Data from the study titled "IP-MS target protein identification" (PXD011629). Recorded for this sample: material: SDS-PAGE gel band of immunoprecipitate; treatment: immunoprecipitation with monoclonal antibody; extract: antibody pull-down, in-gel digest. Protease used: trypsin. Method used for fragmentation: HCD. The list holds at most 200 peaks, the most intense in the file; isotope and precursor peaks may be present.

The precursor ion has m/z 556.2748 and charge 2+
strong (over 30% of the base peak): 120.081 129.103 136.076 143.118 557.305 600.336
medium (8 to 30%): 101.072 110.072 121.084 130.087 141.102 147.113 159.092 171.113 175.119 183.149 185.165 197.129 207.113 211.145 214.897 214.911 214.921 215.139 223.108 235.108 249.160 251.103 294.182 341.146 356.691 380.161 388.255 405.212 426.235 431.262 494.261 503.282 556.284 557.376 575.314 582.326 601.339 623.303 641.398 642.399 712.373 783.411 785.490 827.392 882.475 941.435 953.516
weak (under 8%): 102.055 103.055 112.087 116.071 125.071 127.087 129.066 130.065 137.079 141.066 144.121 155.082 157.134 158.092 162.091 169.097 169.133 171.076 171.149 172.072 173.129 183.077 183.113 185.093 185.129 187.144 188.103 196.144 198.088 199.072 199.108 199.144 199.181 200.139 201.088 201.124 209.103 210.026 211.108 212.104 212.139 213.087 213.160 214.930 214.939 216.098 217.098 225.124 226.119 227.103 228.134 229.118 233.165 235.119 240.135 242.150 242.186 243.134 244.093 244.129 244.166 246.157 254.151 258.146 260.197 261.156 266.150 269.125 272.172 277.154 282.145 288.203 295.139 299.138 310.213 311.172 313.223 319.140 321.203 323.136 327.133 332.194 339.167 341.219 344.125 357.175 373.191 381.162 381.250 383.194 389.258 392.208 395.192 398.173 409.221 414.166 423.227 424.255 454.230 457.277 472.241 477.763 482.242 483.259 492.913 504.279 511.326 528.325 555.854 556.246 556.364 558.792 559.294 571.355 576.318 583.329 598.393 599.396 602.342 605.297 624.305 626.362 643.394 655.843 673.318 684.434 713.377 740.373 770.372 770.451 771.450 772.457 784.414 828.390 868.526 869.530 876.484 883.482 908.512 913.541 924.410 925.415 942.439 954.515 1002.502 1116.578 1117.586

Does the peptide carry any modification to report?
No, nothing to report.

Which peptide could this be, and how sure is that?
  GINGFEAEFK [confident]

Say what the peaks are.
143.118 a2; 120.081 immonium F; 129.103 y1-H2O; 294.182 y2; 147.113 y1; 171.113 b2; 130.087 y1-NH3; 494.261 y4; 941.435 y8; 405.212 y3-H2O; 121.084 immonium F iso1; 623.303 y5; 827.392 y7; 102.055 immonium E; 924.410 y8-NH3; 942.439 y8 iso1; 319.140 internal-NGF; 770.372 y6; 277.154 y2-NH3; 828.390 y7 iso1; 144.121 a2 iso1; 423.227 y3; 624.305 y5 iso1; 925.415 y8-NH3 iso1; 605.297 y5-H2O

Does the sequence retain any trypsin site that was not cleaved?
No missed sites.

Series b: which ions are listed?
b2.

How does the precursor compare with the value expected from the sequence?
Theory gives m/z 556.2746; the error is then +0.4 ppm.

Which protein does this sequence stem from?
T cell receptor alpha variable 8-2 (TRAV8-2, A0A0B4J237, Homo sapiens), residues 78 to 87; the same sequence is also encoded elsewhere (other genes: 1).